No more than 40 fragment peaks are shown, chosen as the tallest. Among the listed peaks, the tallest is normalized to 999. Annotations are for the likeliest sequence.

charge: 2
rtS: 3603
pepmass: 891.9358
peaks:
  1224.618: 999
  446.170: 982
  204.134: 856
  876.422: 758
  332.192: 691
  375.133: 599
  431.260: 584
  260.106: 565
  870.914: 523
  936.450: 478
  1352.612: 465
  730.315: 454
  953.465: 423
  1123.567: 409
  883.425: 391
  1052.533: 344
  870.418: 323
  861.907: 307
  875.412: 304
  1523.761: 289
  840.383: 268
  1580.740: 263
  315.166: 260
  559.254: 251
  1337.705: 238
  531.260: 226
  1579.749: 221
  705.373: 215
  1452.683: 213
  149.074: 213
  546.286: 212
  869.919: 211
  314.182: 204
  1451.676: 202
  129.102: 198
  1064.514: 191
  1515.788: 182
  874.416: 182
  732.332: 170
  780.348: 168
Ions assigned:
m/z 129.102: y1-H2O
m/z 204.134: y2
m/z 260.106: b2
m/z 314.182: y3-H2O
m/z 315.166: y3-NH3
m/z 332.192: y3
m/z 375.133: b3
m/z 431.260: y4
m/z 446.170: b4
m/z 531.260: a5
m/z 559.254: b5
m/z 840.383: y8
m/z 883.425: parent-NH3^2+
m/z 953.465: y9
m/z 1052.533: y10
m/z 1123.567: y11
m/z 1224.618: y12
m/z 1337.705: y13
m/z 1352.612: b13
m/z 1451.676: b14
m/z 1452.683: b14 13C
m/z 1523.761: y15
m/z 1579.749: b15
m/z 1580.740: b15 13C
Suggested sequence: MQDAITAVINSADVQGK plus a sodium ion in place of a proton (+21.982 Da), site not determined (confidence 90%)
Source protein: Allophycocyanin beta chain (apcB, Q01952)
Location: 1-17
Protein's organism: Synechocystis sp.

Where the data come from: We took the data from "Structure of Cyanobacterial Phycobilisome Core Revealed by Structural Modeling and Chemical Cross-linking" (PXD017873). This sample is of Synechocystis sp. PCC 6803 substr. GT-S origin. Recorded for this sample: treatment: BS3 chemical cross-linking. Protease used: trypsin. Analysis was carried out on Q Exactive HF.